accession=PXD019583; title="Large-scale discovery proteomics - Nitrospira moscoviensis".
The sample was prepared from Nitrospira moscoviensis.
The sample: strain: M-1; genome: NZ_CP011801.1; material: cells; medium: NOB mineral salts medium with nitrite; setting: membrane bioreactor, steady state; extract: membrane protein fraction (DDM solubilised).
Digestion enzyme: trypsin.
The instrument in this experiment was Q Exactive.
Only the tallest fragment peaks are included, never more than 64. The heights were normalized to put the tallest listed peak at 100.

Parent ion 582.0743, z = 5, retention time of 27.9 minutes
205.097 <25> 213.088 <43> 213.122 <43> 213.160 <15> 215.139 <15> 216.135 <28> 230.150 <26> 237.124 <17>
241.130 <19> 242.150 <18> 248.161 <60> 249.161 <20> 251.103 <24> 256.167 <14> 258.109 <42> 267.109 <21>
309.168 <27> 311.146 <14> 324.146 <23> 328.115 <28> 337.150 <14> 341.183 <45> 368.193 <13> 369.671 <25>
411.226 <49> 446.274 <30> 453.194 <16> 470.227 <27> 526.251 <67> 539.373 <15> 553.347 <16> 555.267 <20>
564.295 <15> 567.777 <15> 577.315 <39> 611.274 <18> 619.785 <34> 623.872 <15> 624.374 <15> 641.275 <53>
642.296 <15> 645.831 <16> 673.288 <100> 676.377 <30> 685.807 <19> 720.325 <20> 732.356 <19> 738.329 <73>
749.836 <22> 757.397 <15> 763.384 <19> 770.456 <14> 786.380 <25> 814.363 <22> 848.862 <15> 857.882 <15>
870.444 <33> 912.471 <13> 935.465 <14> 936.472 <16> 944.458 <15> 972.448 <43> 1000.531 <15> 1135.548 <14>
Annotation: y2 = 248.161, y3 = 411.226, y4 = 526.251, y5 = 641.275, y6 = 738.329, y6 2+ = 369.671, b6 = 673.288, b6 2+ = 337.150, b7 = 786.380, b8 = 972.448, b9 2+ = 555.267, b10 2+ = 619.785, y2-H2O = 230.150, y6-H2O = 720.325, b2-NH3 = 241.130, b10-NH3 2+ = 611.274, b14-NH3 2+ = 848.862, a8 = 944.458, DPD internal = 328.115
Top candidate: TREGNDLWHEMQESKVIDPDDYTK
Confidence: high, 90%
Not ruled out: -
Precursor error: +5.6 ppm
Explained intensity: 42%
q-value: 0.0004
Taxon: Nitrospira moscoviensis
Residues the ladder does not order: T1-D6, M11-D18, T23-K24